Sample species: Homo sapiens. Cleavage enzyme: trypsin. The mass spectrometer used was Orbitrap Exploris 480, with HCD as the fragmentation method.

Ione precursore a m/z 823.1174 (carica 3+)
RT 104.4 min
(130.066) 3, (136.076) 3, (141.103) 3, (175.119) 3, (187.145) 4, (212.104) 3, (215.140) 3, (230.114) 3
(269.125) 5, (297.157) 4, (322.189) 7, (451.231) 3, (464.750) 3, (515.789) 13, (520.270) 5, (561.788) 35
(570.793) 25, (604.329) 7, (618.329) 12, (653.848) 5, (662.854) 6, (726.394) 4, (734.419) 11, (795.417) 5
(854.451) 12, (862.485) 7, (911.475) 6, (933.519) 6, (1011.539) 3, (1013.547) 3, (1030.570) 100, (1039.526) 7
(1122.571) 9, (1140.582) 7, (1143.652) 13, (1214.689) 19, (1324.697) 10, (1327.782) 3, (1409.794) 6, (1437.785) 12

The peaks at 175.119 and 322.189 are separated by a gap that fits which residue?
Delta = 147.070; match: phenylalanine (F) (residue mass 147.068).

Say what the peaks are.
y1 +R at 175.119; y2 +F at 322.189; y3 +E at 451.231; y6 +GLI at 734.419; y7 +Q at 862.485; y8 +A at 933.519; y9 +P at 1030.570; y9(2+) at 515.789; y10 +L at 1143.652; y11 +A at 1214.689; y12 +I at 1327.782; b8 at 726.394; b9 +Q at 854.451; b10 +G at 911.475; b11 +Q at 1039.526; b11(2+) at 520.270; b12 +T at 1140.582; b12(2+) at 570.793; b14 +IA at 1324.697; b14(2+) at 662.854; b15 +L at 1437.785; y9-NH3 at 1013.547; b12-H2O at 1122.571; b12-H2O(2+) at 561.788; b13-H2O(2+) at 618.329; b14-H2O(2+) at 653.848; a11 at 1011.539; a15 at 1409.794; internal TI-CO at 187.145; internal GPG at 212.104; internal TI at 215.140; internal TQ at 230.114; internal PAQ at 297.157

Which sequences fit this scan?
RGPGLGSTQGQTIALPAQGLIEFR
P(correct): 99%

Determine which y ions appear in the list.
y1, y2, y3, y6, y7, y8, y9, y10, y11 and y12.